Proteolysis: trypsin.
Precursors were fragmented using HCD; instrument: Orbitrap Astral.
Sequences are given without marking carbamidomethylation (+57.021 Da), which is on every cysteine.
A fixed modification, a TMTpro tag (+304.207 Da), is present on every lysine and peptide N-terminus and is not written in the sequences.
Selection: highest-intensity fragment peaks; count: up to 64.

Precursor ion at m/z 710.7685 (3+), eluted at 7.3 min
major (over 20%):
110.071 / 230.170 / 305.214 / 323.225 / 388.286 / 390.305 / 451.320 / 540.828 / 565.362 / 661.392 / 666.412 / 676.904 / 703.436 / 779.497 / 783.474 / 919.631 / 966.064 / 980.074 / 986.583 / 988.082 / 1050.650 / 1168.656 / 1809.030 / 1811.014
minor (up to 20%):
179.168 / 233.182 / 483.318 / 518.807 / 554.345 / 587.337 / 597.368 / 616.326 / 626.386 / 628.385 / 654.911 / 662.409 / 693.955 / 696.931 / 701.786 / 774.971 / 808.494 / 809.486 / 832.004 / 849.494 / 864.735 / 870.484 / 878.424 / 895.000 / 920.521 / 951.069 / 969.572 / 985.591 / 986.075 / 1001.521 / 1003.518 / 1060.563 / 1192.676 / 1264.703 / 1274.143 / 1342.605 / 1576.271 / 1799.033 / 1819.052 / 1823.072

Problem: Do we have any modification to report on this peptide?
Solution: None to report.

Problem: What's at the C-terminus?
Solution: Lysine (K).

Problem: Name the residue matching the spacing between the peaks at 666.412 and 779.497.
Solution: Difference 113.085, in line with leucine or isoleucine (L/I) (residue mass 113.084).

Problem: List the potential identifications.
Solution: LKDDLGTITNK, probability 0.99

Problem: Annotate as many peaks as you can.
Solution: whole tag at 305.214 | a1 at 390.305 | y1 at 451.320 | b3²⁺ at 483.318 | b4²⁺ at 540.828 | y2 at 565.362 | b5²⁺ at 597.368 | y3 at 666.412 | y4 at 779.497 | b9²⁺ at 783.474 | y7 at 1050.650

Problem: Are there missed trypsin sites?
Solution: The chain stayed uncut after K2, which makes 1.